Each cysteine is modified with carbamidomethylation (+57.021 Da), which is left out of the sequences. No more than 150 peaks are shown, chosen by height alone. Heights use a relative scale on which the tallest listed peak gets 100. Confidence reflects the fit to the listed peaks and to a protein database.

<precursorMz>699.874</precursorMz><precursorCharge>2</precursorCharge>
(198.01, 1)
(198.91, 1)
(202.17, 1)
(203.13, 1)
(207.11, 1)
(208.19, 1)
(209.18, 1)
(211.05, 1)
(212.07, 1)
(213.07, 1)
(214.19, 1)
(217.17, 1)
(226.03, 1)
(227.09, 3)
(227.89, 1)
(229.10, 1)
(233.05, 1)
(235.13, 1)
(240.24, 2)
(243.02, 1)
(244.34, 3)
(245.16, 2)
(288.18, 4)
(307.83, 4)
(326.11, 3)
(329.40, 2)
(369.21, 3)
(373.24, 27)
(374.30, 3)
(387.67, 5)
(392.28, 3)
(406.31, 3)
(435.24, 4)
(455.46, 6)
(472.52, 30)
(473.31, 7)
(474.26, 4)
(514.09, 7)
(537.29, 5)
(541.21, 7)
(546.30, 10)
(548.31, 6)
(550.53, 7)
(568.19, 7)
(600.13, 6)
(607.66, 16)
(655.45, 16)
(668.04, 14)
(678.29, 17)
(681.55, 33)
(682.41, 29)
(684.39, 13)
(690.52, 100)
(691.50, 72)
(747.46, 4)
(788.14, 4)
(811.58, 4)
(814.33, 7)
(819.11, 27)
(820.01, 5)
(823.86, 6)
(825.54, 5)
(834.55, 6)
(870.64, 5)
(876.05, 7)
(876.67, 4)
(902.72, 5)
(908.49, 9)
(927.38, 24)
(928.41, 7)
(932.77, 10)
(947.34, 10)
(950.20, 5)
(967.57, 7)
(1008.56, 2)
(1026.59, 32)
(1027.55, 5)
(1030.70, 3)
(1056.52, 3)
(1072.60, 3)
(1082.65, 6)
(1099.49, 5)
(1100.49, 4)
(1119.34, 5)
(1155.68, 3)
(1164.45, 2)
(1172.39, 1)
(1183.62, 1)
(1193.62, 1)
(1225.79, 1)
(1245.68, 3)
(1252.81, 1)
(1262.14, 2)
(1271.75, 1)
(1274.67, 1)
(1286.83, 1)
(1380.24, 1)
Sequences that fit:
1) [Delta:H(2)C(2)]-DNIQAM[Oxidation]VIVPTR (more likely than not, 80%)
Measured neutral mass: 1397.733 Da
Annotated peaks: 690.52 -> precursor-H2O++, 1026.59 -> b9, 472.52 -> y4, 373.24 -> y3, 927.38 -> b8, 684.39 -> y6, 814.33 -> b7, 928.41 -> b8 isotope, 1027.55 -> b9 isotope, 369.21 -> b3, 1030.70 -> y9, 374.30 -> y3 isotope, 1008.56 -> b9-H2O

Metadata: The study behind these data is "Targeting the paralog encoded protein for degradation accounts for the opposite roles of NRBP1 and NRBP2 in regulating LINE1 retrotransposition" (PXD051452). The specimen is from Homo sapiens. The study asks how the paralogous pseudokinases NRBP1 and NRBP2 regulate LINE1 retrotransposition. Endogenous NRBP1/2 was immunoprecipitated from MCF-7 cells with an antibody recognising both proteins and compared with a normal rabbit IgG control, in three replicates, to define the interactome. Conditions of this sample: strain: MCF-7; material: cells; extract: immunoprecipitate, in-gel trypsin digest. The proteins had been digested by trypsin. Fragments were measured at unit resolution, so match them within 0.5 m/z.